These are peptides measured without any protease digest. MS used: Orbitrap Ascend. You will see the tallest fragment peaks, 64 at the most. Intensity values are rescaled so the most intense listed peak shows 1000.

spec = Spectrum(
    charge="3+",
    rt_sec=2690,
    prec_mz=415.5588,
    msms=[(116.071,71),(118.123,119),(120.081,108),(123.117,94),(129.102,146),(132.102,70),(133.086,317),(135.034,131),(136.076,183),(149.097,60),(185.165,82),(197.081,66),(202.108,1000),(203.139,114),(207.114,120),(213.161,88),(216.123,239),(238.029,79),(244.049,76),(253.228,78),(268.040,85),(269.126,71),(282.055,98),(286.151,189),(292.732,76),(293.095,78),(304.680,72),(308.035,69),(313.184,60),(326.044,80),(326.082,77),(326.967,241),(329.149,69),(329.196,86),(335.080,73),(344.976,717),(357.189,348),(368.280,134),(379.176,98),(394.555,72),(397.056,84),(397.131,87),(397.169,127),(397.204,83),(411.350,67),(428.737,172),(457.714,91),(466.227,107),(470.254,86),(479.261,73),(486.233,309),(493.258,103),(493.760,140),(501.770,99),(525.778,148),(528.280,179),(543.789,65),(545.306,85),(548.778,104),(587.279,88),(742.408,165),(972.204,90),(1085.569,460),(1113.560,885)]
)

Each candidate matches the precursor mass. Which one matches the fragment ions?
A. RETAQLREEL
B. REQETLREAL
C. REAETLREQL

The answer is C, REAETLREQL. b and y ion matches: 3 for A, 4 for B and 9 for C.

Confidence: near certain, 99%
Matched peaks: y1 = 132.10, b2-NH3 = 269.13, b2 = 286.15, a3 = 329.20, b3 = 357.19, b7++ = 428.74, b4 = 486.23, b8++ = 493.26, y4-NH3 = 528.28, y4 = 545.31, b9-NH3++ = 548.78, b5 = 587.28, y6-NH3 = 742.41, a9 = 1085.57, b9 = 1113.56